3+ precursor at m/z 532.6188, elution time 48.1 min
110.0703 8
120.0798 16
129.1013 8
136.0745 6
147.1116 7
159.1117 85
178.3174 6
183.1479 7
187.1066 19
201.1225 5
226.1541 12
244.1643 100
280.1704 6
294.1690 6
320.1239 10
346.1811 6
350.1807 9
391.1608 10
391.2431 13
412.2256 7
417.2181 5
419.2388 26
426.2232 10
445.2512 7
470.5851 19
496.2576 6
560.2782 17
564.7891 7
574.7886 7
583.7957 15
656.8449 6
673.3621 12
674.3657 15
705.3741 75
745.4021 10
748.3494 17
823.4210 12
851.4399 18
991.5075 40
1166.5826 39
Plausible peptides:
  SVPLAHPATYLSDPK - 0.99
Monoisotopic mass: 1594.8355 Da
Mass error: -0.6 ppm
Backbone bonds with an ion: 7 of 14
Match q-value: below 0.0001
Residues whose order the peaks leave open: S1-V2, L4-A5, P7-A8, T9-D13
Fragment assignments:
- y1, 147.1116
- y2, 244.1643
- y7, 823.4210
- y9, 991.5075
- y9(2+), 496.2576
- y10(2+), 564.7891
- y12(2+), 656.8449
- y13(2+), 705.3741
- y13(3+), 470.5851
- b2, 187.1066
- y1-18, 129.1013
- y2-18, 226.1541
- b6-18(2+), 294.1690
- a2, 159.1117
- LS internal, 201.1225
- PLAH internal, 419.2388
- immonium H, 110.0703
- immonium Y, 136.0745

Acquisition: Species listed for the study: Yarrowia lipolytica and Rhodotorula toruloides. Conditions of this sample: strain: IFO0880; material: cells; method: label-free data-dependent acquisition, Orbitrap Fusion Lumos. The proteins were cleaved with trypsin. For these spectra the fragmentation method was HCD.